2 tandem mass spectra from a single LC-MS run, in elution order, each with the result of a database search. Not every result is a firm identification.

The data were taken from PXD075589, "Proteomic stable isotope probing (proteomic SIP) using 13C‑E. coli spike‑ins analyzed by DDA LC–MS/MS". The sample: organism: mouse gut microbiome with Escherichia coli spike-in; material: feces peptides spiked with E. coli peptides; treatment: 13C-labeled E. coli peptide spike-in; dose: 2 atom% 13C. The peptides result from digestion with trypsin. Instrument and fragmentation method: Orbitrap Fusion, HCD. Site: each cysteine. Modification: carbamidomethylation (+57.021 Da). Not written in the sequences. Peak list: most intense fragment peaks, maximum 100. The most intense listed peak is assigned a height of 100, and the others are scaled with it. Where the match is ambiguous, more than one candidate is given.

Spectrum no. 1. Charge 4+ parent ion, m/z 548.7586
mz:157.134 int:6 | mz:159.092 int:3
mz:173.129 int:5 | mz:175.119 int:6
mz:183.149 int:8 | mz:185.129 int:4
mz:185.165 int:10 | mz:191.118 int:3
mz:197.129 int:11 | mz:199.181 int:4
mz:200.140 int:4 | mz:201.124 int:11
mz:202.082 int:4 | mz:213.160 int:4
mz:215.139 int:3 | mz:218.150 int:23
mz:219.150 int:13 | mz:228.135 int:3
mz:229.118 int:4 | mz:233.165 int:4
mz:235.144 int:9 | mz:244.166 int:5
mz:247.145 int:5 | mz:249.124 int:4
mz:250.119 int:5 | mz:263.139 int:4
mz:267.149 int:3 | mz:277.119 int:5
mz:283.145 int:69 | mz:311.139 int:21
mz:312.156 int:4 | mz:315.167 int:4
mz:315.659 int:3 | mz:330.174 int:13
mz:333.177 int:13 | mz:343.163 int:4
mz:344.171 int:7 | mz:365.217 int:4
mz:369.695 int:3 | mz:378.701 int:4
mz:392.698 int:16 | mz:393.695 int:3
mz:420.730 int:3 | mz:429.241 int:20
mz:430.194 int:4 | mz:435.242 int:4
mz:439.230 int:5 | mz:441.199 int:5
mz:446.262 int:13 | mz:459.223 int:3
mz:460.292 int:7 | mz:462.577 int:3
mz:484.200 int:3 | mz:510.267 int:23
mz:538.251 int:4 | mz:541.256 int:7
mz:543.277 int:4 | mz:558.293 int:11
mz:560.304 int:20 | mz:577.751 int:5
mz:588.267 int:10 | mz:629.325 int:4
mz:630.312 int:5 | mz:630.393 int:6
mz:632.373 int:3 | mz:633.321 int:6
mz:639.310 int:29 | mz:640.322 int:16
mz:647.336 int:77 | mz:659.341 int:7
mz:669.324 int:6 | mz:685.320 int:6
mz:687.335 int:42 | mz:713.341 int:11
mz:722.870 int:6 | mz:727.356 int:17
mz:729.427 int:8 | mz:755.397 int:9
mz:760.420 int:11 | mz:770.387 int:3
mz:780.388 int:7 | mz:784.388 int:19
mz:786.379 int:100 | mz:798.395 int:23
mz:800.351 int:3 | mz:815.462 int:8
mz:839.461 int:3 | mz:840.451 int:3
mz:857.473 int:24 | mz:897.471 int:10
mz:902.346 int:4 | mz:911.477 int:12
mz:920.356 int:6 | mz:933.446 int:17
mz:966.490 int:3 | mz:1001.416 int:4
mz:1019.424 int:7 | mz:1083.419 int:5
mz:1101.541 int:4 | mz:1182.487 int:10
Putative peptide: VYDLHGSCSYVLASVCHPK, high, 90%
Error: -6.3 ppm; Explained intensity: 12%; Bonds covered: 10 of 18; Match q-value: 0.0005; Observed mass: 2191.005 Da
Labelled peaks: 191.118 y3++; 235.144 a2; 244.166 y2; 263.139 b2; 312.156 y5-NH3++; 541.256 y4; 640.322 y5; 727.356 y6; 780.388 y7-H2O; 798.395 y7; 911.477 y8; 1001.416 b9-H2O; 1019.424 b9; 1182.487 b10

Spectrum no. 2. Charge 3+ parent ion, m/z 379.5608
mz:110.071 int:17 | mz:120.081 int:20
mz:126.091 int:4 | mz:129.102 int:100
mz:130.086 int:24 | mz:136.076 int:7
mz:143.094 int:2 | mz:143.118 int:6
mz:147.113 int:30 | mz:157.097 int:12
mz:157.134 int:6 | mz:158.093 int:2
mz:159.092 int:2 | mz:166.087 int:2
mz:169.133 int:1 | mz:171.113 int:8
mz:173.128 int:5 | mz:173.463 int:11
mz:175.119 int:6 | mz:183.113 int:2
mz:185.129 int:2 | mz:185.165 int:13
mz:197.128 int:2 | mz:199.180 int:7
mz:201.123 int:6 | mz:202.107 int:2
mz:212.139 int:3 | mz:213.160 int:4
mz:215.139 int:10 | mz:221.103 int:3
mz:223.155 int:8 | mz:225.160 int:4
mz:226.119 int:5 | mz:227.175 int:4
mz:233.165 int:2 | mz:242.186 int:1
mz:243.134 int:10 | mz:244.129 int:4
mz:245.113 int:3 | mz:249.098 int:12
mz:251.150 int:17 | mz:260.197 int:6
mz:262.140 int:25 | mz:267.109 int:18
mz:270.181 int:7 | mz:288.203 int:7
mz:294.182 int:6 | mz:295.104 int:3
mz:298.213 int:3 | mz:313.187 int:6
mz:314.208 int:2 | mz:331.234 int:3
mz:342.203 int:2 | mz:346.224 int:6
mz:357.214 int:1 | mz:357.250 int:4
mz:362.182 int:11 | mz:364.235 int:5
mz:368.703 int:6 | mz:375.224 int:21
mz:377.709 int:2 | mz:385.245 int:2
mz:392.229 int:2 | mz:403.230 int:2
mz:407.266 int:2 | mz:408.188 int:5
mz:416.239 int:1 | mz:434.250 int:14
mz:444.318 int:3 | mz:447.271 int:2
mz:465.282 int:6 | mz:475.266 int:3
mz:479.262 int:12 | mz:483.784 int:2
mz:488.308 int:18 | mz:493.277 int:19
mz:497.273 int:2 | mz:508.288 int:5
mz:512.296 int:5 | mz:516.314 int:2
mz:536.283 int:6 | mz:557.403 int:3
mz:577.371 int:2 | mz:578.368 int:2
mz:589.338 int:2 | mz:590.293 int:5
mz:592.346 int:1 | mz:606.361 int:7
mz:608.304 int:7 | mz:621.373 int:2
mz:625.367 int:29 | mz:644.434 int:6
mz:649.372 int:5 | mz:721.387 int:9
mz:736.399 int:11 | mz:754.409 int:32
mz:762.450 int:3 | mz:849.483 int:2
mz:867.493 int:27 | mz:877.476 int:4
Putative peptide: IGVIEHLLDK, moderate, 75%
Observed mass: 1135.661 Da
Labelled peaks: 110.071 H immonium; 129.102 y1-H2O; 130.086 y1-NH3; 143.118 a2; 147.113 y1; 171.113 b2; 242.186 a3; 244.129 y2-H2O; 245.113 y2-NH3; 262.140 y2; 270.181 b3; 313.187 y5++; 342.203 VIE internal; 357.214 y3-H2O; 364.235 HLL internal; 368.703 y6-H2O++; 375.224 y3; 377.709 y6++; 434.250 y7++; 475.266 y8-NH3++; 479.262 VIEH internal; 483.784 y8++; 488.308 y4; 493.277 IEHL internal; 512.296 y9++; 621.373 a6; 625.367 y5; 649.372 b6; 736.399 y6-H2O; 754.409 y6; 762.450 b7; 849.483 y7-H2O; 867.493 y7